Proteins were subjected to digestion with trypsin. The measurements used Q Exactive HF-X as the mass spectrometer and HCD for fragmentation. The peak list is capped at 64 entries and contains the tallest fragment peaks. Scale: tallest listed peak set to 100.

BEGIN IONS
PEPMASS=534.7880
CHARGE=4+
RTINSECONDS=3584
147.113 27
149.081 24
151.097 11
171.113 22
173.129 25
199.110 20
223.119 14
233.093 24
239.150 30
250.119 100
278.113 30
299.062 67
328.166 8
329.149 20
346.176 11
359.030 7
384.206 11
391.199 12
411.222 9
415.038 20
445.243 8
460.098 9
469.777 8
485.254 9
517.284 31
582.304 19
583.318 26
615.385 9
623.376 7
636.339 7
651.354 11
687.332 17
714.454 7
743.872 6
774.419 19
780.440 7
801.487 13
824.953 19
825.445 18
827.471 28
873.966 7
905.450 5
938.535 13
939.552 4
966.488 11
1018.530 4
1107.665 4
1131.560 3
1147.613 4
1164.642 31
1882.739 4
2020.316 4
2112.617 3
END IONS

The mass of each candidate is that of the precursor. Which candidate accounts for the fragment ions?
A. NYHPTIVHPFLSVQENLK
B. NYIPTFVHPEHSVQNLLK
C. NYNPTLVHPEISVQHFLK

Answer: B
Count of matched b and y ions: 2 for A, 11 for B and 2 for C.

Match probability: 99%
Peak labels:
250.119 a2
1164.642 y10
278.113 b2
147.113 y1
824.953 y14++
582.304 int. PTFVH
774.419 y13++
801.487 y7
391.199 b3
346.176 int. PTF
384.206 int. FVH
651.354 y11++
615.385 y5
485.254 int. TFVH
328.166 int. PTF-H2O
445.243 int. PTFV
469.777 y8++
714.454 y6
1147.613 y10-NH3